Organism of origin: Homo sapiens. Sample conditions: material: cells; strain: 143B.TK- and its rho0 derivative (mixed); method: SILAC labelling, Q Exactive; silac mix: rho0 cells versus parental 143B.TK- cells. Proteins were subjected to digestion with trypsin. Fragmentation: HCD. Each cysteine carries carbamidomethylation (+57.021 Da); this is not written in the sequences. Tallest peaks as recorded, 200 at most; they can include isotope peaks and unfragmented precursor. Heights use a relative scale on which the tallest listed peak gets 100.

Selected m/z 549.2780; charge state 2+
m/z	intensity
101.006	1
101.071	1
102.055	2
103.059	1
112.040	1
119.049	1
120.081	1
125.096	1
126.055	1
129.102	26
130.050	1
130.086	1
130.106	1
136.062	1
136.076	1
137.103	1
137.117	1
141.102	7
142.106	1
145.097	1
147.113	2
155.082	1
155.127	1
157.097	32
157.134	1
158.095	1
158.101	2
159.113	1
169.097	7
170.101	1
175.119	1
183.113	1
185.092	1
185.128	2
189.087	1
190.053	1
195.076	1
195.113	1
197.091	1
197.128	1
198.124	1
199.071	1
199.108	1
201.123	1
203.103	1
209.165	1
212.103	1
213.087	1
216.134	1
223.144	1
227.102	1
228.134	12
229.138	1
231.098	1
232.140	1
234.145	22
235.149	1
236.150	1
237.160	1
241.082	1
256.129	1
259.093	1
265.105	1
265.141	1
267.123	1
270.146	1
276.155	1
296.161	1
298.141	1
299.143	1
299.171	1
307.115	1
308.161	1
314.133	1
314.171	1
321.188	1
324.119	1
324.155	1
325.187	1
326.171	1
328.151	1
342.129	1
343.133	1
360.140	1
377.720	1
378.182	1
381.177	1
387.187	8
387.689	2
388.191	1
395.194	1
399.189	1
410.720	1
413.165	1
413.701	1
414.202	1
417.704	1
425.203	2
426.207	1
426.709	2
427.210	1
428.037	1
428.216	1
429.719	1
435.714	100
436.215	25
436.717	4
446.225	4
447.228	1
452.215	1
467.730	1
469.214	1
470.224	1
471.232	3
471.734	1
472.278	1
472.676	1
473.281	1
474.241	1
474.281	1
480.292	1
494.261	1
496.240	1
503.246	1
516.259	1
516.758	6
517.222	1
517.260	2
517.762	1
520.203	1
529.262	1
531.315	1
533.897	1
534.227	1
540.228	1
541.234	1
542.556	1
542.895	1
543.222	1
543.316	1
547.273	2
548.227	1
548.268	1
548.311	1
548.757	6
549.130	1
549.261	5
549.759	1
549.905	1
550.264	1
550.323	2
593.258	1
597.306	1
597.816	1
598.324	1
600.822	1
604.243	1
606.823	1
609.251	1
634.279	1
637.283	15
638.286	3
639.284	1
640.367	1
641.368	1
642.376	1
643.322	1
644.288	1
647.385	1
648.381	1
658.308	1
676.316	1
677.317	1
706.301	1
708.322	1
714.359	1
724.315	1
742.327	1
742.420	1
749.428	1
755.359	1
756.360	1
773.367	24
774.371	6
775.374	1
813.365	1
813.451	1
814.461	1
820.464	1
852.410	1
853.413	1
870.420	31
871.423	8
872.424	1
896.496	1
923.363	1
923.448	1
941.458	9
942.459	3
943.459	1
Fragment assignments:
| m/z | ion |
|---|---|
| 102.055 | Imm-E |
| 103.059 | Imm-E iso1 |
| 129.102 | a1 |
| 130.086 | y1-17 |
| 130.106 | a1 iso1 |
| 141.102 | AP-28 internal |
| 142.106 | AP-28 internal iso1 |
| 147.113 | y1 |
| 157.097 | b1 |
| 158.101 | b1 iso1 |
| 169.097 | AP internal |
| 170.101 | AP internal iso1 |
| 185.092 | PD-28 internal |
| 195.113 | PP internal |
| 199.108 | TP internal |
| 203.103 | ET-28 internal |
| 213.087 | PD internal |
| 216.134 | y2-18 |
| 227.102 | PE internal |
| 228.134 | b2 |
| 229.138 | b2 iso1 |
| 231.098 | ET internal |
| 234.145 | y2 |
| 235.149 | y2 iso1 |
| 236.150 | y2 iso2 |
| 314.133 | TPD internal |
| 324.155 | PPE internal |
| 325.187 | b3 |
| 328.151 | PET internal |
| 378.182 | y7-18(2+) |
| 387.187 | y7(2+) |
| 387.689 | y7(2+) iso1 |
| 388.191 | y7(2+) iso2 |
| 395.194 | APPE internal |
| 425.203 | PPET internal |
| 426.207 | PPET internal iso1 |
| 426.709 | y8-18(2+) |
| 427.210 | y8-18(2+) iso1 |
| 428.216 | y4-18 |
| 435.714 | y8(2+) |
| 436.215 | y8(2+) iso1 |
| 436.717 | y8(2+) iso2 |
| 446.225 | y4 |
| 447.228 | y4 iso1 |
| 471.232 | y9(2+) |
| 471.734 | y9(2+) iso1 |
| 529.262 | y5-18 |
| 540.228 | PETPD internal |
| 541.234 | PETPD internal iso1 |
| 547.273 | y5 |
| 637.283 | PPETPD internal |
| 638.286 | PPETPD internal iso1 |
| 639.284 | PPETPD internal iso2 |
| 658.308 | y6-18 |
| 676.316 | y6 |
| 677.317 | y6 iso1 |
| 755.359 | y7-18 |
| 756.360 | y7-18 iso1 |
| 773.367 | y7 |
| 774.371 | y7 iso1 |
| 775.374 | y7 iso2 |
| 852.410 | y8-18 |
| 853.413 | y8-18 iso1 |
| 870.420 | y8 |
| 871.423 | y8 iso1 |
| 872.424 | y8 iso2 |
| 923.448 | y9-18 |
| 941.458 | y9 |
| 942.459 | y9 iso1 |
| 943.459 | y9 iso2 |
Assignment: (+43.01)-IAPPETPDSK (prob. 0.99)
Chemical formula: C47H76N12O18
Theoretical neutral mass: 1096.5401 Da
Precursor mass error: +1.3 ppm
Intensity explained: 86%
Cleavages seen: 8 of 9
Source protein: Insulin-like growth factor 2 mRNA-binding protein 1 (IGF2BP1, Q9NZI8)
Organism: Homo sapiens